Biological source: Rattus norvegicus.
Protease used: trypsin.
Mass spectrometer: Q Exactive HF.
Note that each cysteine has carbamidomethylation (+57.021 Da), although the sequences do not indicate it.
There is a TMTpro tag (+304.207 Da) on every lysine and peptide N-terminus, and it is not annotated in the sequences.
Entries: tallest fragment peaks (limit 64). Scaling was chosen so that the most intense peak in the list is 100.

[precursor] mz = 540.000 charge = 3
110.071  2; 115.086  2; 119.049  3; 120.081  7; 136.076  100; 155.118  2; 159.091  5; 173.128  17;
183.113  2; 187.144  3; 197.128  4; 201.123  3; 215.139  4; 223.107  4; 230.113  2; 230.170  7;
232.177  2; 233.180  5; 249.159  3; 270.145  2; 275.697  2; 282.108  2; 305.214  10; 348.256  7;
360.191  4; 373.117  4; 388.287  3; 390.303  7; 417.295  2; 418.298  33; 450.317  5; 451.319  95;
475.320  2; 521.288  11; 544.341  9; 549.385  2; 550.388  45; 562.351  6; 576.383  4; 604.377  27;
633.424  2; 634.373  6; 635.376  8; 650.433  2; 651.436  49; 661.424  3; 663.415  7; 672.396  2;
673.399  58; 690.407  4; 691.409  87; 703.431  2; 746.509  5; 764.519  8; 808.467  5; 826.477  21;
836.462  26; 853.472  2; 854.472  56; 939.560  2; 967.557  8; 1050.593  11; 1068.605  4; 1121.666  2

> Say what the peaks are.
451.319 y(1) +K | 550.388 y(2) +V | 275.697 y(2)²⁺ | 651.436 y(3) +T | 764.519 y(4) +L | 418.298 b(1) +L | 604.377 b(2) +W | 691.409 b(3) +S | 854.472 b(4) +Y | 967.557 b(5) +L | 1068.605 b(6) +T | 633.424 y(3)-H2O | 746.509 y(4)-H2O | 673.399 b(3)-H2O | 836.462 b(4)-H2O | 1050.593 b(6)-H2O | 390.303 a(1) | 576.383 a(2) | 663.415 a(3) | 826.477 a(4) | 939.560 a(5) | 173.128 internal-TV-CO | 183.113 internal-TV-H2O | 187.144 internal-LT-CO | 197.128 internal-LT-H2O | 201.123 internal-TV | 215.139 internal-LT | 136.076 Y immonium | 159.091 W immonium | 305.214 cleaved tag

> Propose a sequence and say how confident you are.
* LWSYLTVK	very high